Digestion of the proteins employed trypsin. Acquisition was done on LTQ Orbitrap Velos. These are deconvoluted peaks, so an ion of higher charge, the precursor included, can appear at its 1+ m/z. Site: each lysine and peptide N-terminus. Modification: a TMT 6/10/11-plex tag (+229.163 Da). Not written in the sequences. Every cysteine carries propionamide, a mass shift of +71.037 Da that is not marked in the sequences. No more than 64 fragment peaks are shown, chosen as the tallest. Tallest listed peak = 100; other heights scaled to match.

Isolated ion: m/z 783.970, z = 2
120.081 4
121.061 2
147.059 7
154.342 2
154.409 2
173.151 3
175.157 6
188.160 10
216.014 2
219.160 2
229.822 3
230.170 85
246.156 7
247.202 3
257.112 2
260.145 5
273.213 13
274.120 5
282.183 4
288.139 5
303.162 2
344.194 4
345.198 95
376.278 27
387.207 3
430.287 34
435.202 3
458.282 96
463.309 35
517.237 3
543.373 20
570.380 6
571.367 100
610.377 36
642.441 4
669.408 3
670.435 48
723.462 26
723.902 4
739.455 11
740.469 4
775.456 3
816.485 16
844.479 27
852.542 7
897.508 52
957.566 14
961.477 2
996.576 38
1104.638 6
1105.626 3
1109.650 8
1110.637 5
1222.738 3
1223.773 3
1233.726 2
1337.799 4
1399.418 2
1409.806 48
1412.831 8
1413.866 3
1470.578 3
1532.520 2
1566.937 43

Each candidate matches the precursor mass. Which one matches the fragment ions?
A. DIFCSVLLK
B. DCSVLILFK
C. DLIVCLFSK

Chosen: C (DLIVCLFSK). b and y ions matched in the spectrum: 5 for A, 3 for B and 14 for C.

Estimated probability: 99%
Ion assignments:
* 376.28 = y1
* 463.31 = y2
* 610.38 = y3
* 723.46 = y4
* 897.51 = y5
* 996.58 = y6
* 1222.74 = y8
* 345.20 = b1
* 458.28 = b2
* 571.37 = b3
* 670.44 = b4
* 844.48 = b5
* 957.57 = b6
* 1104.64 = b7
* 430.29 = a2
* 543.37 = a3
* 642.44 = a4
* 816.49 = a5
* 775.46 = p-NH3++
* 1566.94 = p
* 260.15 = internal-CL-CO
* 274.12 = internal-VC
* 288.14 = internal-CL
* 387.21 = internal-IVC
* 120.08 = imm(F)
* 230.17 = tag ion